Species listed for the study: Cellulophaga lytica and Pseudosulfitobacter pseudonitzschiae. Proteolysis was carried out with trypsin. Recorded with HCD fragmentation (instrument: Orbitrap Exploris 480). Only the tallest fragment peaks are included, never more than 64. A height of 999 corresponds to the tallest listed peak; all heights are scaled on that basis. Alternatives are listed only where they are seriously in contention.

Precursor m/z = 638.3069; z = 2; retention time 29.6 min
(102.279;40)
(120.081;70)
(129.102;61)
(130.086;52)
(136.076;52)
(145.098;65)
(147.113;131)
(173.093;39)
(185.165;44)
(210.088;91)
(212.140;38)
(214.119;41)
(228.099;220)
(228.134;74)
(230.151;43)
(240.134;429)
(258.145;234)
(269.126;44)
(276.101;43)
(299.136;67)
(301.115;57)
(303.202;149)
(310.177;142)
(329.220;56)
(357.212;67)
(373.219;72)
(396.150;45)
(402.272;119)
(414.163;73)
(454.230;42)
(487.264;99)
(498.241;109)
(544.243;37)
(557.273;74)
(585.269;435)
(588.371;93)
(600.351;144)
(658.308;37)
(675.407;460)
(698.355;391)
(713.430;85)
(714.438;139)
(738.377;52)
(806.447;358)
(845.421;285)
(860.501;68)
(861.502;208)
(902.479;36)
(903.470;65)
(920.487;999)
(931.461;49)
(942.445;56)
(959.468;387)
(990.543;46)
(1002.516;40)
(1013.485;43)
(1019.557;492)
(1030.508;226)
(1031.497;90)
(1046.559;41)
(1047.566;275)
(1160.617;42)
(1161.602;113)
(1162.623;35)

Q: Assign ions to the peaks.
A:
mz,ion
147.113,y1
310.177,y2
498.241,y4
585.269,y5
698.355,y6
845.421,y7
959.468,y8
1030.508,y9
129.102,y1-H2O
130.086,y1-NH3
942.445,y8-NH3
1013.485,y9-NH3
557.273,y10-H2O(2+)
228.099,b3-H2O
299.136,b4-H2O
414.163,b5-NH3
276.101,int(SGM)
120.081,immonium F
136.076,immonium Y

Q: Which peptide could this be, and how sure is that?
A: {"GSTANFISGMYK": "secure, 99%"}
Likely also present: GSIVNMSSVVGVK (2+), giving b3 258.145, y3 303.202, b4 357.212, y4 402.272, y6 588.371, y7 675.407, y8 806.447, y9 920.487, y10 1019.557